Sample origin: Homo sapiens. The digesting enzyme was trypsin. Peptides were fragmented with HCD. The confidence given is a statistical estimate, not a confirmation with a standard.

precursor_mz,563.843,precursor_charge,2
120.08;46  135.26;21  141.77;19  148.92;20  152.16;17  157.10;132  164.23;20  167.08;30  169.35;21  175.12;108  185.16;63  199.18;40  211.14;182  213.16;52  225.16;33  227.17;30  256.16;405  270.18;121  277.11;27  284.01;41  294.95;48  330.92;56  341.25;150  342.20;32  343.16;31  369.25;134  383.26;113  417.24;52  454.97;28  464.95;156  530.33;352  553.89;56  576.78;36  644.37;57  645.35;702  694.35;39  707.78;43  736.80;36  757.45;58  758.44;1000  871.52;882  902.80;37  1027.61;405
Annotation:
175.12: y1 +R
417.24: y3 +LQ[+0.9840]
530.33: y4 +I
645.35: y5 +D
758.44: y6 +L
871.52: y7 +L
1027.61: y9 +GV
157.10: b2 +VG
256.16: b3 +V
369.25: b4 +L
341.25: a4
185.16: internal VL-CO
199.18: internal LL-CO
213.16: internal VL
227.17: internal LL
270.18: internal GVL
342.20: internal LLD
383.26: internal GVLL
Ranked matches:
- VGVLLDILQ[+0.9840]R (almost certain, 99%)
PTMs: deamidation on Q9; Monoisotopic mass: 1125.6758 Da; Explained intensity: 81%; Bonds covered: 8 of 9; Source protein: Caspase recruitment domain-containing protein 9 (CARD9, Q9H257)